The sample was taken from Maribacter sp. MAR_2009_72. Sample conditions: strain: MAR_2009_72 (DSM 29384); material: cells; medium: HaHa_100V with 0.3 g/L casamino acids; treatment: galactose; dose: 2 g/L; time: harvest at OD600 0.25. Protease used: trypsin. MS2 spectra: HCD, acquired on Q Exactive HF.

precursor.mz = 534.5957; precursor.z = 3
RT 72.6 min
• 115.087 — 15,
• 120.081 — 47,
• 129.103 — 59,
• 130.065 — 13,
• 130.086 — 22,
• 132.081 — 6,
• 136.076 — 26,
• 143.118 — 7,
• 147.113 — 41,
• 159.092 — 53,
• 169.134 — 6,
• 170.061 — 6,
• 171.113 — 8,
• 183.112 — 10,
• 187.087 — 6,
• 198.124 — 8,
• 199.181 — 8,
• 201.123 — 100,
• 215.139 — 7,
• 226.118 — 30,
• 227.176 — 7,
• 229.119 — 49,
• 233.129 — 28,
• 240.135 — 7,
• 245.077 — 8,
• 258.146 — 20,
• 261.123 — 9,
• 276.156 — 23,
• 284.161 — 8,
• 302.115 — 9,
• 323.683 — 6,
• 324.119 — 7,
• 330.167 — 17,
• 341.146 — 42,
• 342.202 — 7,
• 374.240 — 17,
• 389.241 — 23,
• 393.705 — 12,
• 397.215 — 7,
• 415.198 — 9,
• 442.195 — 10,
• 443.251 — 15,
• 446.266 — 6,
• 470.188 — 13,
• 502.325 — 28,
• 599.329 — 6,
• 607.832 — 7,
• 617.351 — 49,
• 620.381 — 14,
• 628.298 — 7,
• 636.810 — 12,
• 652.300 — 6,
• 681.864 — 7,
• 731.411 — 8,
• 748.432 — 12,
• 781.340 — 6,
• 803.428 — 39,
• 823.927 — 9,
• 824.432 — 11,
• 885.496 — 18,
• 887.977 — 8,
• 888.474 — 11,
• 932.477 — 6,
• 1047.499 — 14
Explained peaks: 201.123 [a2+]; 129.103 [y1-H2O+]; 159.092 [imm. W]; 229.119 [b2+]; 617.351 [y5+]; 341.146 [int. PQD]; 147.113 [y1+]; 803.428 [y6+]; 226.118 [int. PQ]; 502.325 [y4+]; 276.156 [y2+]; 389.241 [y3+]; 130.086 [y1-NH3+]; 258.146 [y2-H2O+]; 330.167 [b3+]; 1047.499 [y8+]; 470.188 [int. PQDE]; 393.705 [y6-NH3++]; 636.810 [y10++]; 442.195 [int. TPQD]; 302.115 [int. WD]; 415.198 [int. WDL]; 199.181 [int. LL-CO]; 245.077 [int. DE]; 198.124 [int. PQ-CO]; 227.176 [int. LL]; 628.298 [y10-NH3++]; 215.139 [int. LT]; 342.202 [int. DLL]; 781.340 [b7-H2O+]; 932.477 [y7+]; 652.300 [b6-H2O+]
Candidate: DLTPQDEWDLLEK [0.99]
Modified residues: none | Molecular formula: C71H108N16O26 | Calculated mass: 1600.7621 Da | Error: +2.0 ppm | Explained intensity: 67% | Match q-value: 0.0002
Probable second peptide in the scan: VPYKGDLFESIHQFVGGLK/4 at m/z 534.29, with 374.240 [y4+]; 620.381 [y6+]; 748.432 [y7+]; 885.496 [y8+]